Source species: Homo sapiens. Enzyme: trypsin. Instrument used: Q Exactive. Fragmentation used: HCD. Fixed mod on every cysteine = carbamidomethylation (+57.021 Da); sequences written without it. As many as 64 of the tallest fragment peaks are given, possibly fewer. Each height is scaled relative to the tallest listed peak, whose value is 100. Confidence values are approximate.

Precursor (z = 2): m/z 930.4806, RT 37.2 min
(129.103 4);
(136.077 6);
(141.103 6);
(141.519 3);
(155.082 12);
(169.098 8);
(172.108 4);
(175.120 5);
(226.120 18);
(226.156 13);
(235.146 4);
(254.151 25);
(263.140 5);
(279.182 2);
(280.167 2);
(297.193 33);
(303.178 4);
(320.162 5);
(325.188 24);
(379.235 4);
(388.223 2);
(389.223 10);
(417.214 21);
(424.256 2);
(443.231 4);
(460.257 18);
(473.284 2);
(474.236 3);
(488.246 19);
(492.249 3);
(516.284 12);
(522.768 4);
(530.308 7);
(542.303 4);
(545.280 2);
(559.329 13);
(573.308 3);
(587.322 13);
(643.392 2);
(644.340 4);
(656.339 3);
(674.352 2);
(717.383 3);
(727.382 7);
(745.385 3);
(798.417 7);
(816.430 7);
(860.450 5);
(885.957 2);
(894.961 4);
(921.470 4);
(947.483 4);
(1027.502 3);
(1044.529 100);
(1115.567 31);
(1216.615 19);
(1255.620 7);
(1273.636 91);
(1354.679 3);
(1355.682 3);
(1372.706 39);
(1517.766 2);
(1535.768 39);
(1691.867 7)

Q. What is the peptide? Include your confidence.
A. {"APGVYVGTAPSGCIGGLGAR": 0.99}

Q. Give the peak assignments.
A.
136.077  immonium Y
141.103  a2
155.082  internal PG
169.098  b2
175.120  y1
226.120  b3
235.146  internal VY-CO
254.151  internal PGV
263.140  internal VY
297.193  a4
303.178  y3
320.162  internal GVY
325.188  b4
417.214  internal PGVY
460.257  a5
473.284  y5
474.236  y10²⁺
488.246  b5
516.284  internal PGVYV
522.768  y11²⁺
530.308  y6
559.329  a6
573.308  internal PGVYVG
587.322  b6
643.392  y7
644.340  b7
727.382  b8-H2O
745.385  b8
798.417  b9-H2O
816.430  b9
860.450  y9
885.957  y19-H2O²⁺
894.961  y19²⁺
921.470  p-H2O²⁺
947.483  y10
1027.502  y11-NH3
1044.529  y11
1115.567  y12
1216.615  y13
1255.620  y14-H2O
1273.636  y14
1355.682  y15-NH3
1372.706  y15
1517.766  y16-H2O
1535.768  y16
1691.867  y18

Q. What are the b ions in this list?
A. b2, b3, b4, b5, b6, b7, b8 and b9.

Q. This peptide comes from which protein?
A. Phakinin (BFSP2, Q13515), residues 53 to 72.